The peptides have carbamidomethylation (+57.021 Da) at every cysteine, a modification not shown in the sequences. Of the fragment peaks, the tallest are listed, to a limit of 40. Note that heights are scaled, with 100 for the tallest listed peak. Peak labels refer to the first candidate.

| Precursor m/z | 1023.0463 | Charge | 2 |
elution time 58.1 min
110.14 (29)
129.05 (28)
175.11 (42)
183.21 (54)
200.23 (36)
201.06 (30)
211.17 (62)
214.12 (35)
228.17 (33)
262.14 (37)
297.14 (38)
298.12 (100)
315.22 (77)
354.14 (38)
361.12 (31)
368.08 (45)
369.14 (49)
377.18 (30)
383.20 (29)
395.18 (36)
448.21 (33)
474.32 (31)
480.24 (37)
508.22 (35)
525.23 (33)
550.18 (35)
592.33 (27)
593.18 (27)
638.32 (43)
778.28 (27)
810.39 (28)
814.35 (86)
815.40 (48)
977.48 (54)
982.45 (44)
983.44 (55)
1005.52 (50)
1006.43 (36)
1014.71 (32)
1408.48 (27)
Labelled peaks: 814.35 -> y6; 982.45 -> y8 +PA; 228.17 -> b2 +QV; 315.22 -> b3 +S; 525.23 -> b5 +PL; 638.32 -> b6 +I; 129.05 -> y1-H2O; 297.14 -> b3-H2O; 298.12 -> b3-NH3; 395.18 -> b4-NH3; 508.22 -> b5-NH3; 200.23 -> a2; 815.40 -> y6 M+1
What it could be: {"QVSPLIPEAQPAPQQWQK": "strong"}
Mods: none
Molecular formula: C93H145N25O27
Calculated monoisotopic mass: 2044.0742 Da
Mass error: +1.9 ppm
Explained intensity: 39%
Bond coverage: 6 of 17
Neutral mass: 2044.078 Da

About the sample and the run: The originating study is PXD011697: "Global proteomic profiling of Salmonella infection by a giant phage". Species: Salmonella phage SPN3US. Conditions of this sample: material: cells; medium: M9CA medium with glucose. Protein cleavage by trypsin. Instrument used: Orbitrap Fusion Lumos. The fragment scans are low resolution (about ±0.5 m/z).